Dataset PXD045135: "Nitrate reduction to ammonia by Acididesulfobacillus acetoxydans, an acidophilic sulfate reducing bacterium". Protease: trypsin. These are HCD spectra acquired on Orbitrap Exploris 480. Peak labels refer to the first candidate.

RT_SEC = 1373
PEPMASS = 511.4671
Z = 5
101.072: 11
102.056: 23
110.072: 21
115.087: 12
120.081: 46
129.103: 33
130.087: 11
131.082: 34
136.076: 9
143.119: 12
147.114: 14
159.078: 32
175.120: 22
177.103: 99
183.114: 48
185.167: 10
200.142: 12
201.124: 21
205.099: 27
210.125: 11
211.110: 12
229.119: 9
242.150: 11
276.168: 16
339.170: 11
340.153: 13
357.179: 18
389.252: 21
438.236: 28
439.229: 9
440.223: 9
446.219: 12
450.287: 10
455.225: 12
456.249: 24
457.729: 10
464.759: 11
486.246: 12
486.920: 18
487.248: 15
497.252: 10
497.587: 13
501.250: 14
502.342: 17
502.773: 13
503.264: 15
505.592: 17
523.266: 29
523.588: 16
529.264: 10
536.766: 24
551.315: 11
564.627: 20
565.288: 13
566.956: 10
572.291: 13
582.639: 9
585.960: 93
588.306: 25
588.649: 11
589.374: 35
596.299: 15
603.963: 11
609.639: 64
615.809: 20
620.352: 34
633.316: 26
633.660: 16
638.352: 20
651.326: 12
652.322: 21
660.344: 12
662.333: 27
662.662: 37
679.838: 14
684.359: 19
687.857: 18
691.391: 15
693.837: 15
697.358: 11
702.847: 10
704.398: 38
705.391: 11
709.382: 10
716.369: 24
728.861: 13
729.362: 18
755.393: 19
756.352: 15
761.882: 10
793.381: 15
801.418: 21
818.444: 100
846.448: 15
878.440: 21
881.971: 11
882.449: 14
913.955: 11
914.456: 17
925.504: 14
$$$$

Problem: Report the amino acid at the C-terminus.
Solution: R, arginine.

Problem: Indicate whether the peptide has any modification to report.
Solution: The answer is yes: oxidation on M20.

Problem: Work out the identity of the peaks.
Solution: 101.072 -> a_1 | 102.056 -> immonium E | 110.072 -> immonium H | 120.081 -> immonium F | 175.120 -> y_1 | 200.142 -> a_2 | 210.125 -> b_2-H2O | 211.110 -> b_2-NH3 | 242.150 -> int AGL | 339.170 -> b_3-H2O | 340.153 -> b_3-NH3 | 357.179 -> b_3 | 438.236 -> b_4-H2O | 439.229 -> b_4-NH3 | 450.287 -> y_3 | 456.249 -> b_4 | 486.246 -> y_12 3+ | 529.264 -> y_13 3+ | 551.315 -> b_5-H2O | 566.956 -> y_14 3+ | 585.960 -> y_15 3+ | 596.299 -> y_10 2+ | 609.639 -> y_16 3+ | 620.352 -> y_5-CH4SO | 633.316 -> y_17 3+ | 638.352 -> b_6-H2O | 651.326 -> y_11-H2O 2+ | 660.344 -> y_11 2+ | 662.333 -> y_18 3+ | 662.662 -> y_18 3+ isotope | 684.359 -> y_5 | 691.391 -> y_6-CH4SO | 709.382 -> b_7-H2O | 728.861 -> y_12 2+ | 729.362 -> y_12 2+ isotope | 755.393 -> y_6 | 793.381 -> y_13 2+ | 878.440 -> y_15 2+ | 913.955 -> y_16 2+ | 914.456 -> y_16 2+ isotope | 925.504 -> y_8

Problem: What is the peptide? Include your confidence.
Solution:
1. QVEVLSAAGLEHQHEGLASM[+15.9949]FKR: confident, 99%
Another precursor seems to contribute: GFNDSLLTR, charge 2, m/z 511.77; its peaks: 205.099 -> b_2 | 276.168 -> y_2 | 389.252 -> y_3 | 502.342 -> y_4 | 589.374 -> y_5 | 704.398 -> y_6 | 818.444 -> y_7